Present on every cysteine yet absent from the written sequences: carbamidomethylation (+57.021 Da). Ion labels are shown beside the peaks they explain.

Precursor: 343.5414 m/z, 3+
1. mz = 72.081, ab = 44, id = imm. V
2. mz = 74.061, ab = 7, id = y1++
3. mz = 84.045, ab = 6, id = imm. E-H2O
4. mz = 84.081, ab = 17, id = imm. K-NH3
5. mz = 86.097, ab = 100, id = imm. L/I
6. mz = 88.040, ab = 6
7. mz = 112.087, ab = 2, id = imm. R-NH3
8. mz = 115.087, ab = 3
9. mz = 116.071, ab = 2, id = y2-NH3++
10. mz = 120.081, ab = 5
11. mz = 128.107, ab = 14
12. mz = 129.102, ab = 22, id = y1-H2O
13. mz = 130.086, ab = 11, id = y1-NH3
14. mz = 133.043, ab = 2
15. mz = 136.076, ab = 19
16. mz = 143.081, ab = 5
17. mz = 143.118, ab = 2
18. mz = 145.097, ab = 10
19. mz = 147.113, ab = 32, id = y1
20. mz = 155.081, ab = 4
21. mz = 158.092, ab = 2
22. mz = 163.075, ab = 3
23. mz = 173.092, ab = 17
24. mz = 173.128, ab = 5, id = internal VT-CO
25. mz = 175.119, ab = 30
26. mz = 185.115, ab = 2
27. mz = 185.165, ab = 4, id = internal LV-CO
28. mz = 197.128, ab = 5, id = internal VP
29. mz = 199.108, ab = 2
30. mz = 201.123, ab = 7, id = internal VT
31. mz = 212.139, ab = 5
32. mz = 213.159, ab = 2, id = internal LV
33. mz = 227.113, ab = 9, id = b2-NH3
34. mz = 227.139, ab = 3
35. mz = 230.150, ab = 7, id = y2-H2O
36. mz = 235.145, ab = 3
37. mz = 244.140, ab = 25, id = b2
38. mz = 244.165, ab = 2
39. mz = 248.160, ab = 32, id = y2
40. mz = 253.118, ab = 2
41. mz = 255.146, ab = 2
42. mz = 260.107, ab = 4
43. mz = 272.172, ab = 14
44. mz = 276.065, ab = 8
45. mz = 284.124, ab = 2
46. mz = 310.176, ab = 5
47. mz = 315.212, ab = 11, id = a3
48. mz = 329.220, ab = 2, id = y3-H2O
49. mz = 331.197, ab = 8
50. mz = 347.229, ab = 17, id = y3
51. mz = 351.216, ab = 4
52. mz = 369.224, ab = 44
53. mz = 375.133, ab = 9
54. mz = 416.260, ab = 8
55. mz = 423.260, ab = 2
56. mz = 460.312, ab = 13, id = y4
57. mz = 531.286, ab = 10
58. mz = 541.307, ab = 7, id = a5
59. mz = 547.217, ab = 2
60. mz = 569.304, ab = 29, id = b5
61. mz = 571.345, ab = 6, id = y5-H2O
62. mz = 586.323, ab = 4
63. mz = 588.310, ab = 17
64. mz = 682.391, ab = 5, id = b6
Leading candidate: SRVPELVTK
ID confidence: 0.99
Elemental formula: C45H81N13O14
Bond coverage: 5 of 8
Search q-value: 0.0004
Protein match: Unconventional myosin-XVIIIa (Myo18a, Q9JMH9)
Taxon: Mus musculus
Observed mass: 1027.602 Da
Order not fixed by the main ion series: S1-R2, V3-E5

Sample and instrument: The sample was obtained from Mus musculus. The proteins underwent trypsin digestion. Data acquired on Q Exactive Plus.